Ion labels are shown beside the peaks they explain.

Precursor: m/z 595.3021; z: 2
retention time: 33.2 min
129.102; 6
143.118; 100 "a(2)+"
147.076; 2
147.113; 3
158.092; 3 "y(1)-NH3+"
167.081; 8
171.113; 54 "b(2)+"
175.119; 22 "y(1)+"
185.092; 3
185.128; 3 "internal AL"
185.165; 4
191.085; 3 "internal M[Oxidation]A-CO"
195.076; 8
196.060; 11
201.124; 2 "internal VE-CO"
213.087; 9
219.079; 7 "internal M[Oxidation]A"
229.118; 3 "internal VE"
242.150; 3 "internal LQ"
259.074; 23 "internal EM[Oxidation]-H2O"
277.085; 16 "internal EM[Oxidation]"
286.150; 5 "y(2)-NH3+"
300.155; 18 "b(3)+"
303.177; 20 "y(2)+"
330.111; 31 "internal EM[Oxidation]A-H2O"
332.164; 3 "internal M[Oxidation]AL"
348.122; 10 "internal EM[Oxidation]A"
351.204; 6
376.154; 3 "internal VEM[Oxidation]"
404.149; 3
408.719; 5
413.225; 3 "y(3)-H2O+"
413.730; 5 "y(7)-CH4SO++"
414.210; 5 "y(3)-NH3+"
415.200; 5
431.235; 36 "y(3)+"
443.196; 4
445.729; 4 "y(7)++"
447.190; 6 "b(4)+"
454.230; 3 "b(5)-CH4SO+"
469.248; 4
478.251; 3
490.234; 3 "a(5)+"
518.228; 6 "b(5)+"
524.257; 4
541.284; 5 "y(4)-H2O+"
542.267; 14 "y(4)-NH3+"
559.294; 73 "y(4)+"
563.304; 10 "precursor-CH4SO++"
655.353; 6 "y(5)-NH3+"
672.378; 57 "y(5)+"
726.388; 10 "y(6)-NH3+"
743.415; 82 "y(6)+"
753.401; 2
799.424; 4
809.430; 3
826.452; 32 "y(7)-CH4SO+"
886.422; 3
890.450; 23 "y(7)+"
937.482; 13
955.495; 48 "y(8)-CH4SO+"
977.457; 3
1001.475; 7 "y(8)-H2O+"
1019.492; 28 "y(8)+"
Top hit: AVEM[Oxidation]ALQQQR
Reliability: almost certain, 99%
Modifications: oxidation on M4
Elemental formula: C48H84N16O17S
Calculated monoisotopic mass: 1188.5921 Da
Cleavages seen: 8 of 9
Source protein: GED domain-containing protein (AXG93_2415s1640, A0A176VWB4)
Species: Marchantia polymorpha
Measured neutral mass: 1188.590 Da

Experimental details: The sample is from Marchantia polymorpha. Digested with trypsin. Recorded with HCD fragmentation (instrument: Orbitrap Exploris 480).